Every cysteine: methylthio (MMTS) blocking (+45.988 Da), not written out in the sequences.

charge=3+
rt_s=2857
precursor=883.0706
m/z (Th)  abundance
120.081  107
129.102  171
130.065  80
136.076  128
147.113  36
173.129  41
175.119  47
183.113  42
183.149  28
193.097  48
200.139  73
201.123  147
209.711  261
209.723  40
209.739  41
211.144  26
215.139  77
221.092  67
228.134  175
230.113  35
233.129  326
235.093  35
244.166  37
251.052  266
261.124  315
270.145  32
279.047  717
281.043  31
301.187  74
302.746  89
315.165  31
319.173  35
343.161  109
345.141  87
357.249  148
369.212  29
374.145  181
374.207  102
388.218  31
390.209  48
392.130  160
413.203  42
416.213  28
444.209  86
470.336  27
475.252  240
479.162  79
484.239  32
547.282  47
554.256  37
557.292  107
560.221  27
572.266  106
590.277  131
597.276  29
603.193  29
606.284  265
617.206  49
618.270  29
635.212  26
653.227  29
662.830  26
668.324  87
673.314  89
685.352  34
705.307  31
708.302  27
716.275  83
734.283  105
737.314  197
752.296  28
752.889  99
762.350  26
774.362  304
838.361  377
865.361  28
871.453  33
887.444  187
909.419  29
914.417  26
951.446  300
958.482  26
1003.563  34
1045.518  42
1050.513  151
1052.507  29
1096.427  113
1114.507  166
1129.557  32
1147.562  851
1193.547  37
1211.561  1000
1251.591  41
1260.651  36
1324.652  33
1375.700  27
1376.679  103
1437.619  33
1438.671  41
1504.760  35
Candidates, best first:
1. CELSSSVQTDINLPYLTM(ox)DSSGPK	very high
PTMs: oxidation on M18; Precursor mass error: +1.4 ppm; Bond coverage: 18 of 23; Protein: Stress-70 protein, mitochondrial (HSPA9, P38646); Position in protein: 317-340; Taxon: Homo sapiens
Matched peaks:
* 1211.561 = y11
* 1147.562 = y11-CH4SO
* 279.047 = b2
* 838.361 = y8
* 233.129 = int PY-CO
* 261.124 = int PY
* 774.362 = y8-CH4SO
* 951.446 = y9
* 251.052 = a2
* 606.284 = y11++
* 475.252 = y5
* 737.314 = y7
* 887.444 = y9-CH4SO
* 228.134 = int VQ
* 129.102 = y1-H2O
* 1114.507 = y10
* 392.130 = b3
* 1050.513 = y10-CH4SO
* 201.123 = int LS
* 590.277 = y6
* 136.076 = imm Y
* 1096.427 = b10
* 343.161 = int DIN
* 572.266 = y6-H2O
* 734.283 = b7-H2O
* 374.207 = int LPY
* 673.314 = y7-CH4SO
* 345.141 = int QTD
* 444.209 = int VQTD
* 479.162 = b4
* 215.139 = int LT
* 301.187 = y3
* 200.139 = int VQ-CO
* 183.113 = int LS-H2O
* 173.129 = int LS-CO
* 244.166 = y2
* 1193.547 = y11-H2O
* 147.113 = y1
* 1260.651 = y12-CH4SO
* 230.113 = int QT
* 1324.652 = y12
* 315.165 = int SVQ
* 388.218 = y4
* 653.227 = b6
* 597.276 = y11-H2O++
* 752.296 = b7
* 183.149 = int LP-CO
* 416.213 = int SVQT
* 635.212 = b6-H2O
* 662.830 = y12++
* 211.144 = int LP

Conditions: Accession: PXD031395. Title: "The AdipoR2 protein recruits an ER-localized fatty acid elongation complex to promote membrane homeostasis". Species listed for the study: Caenorhabditis elegans and Homo sapiens. The sample: strain: HEK293; material: cells; genotype: HA::AdipoR2 stable expression; extract: anti-HA immunoprecipitate; method: Q Exactive HF, HCD. The protease used was trypsin. Dissociation method: HCD.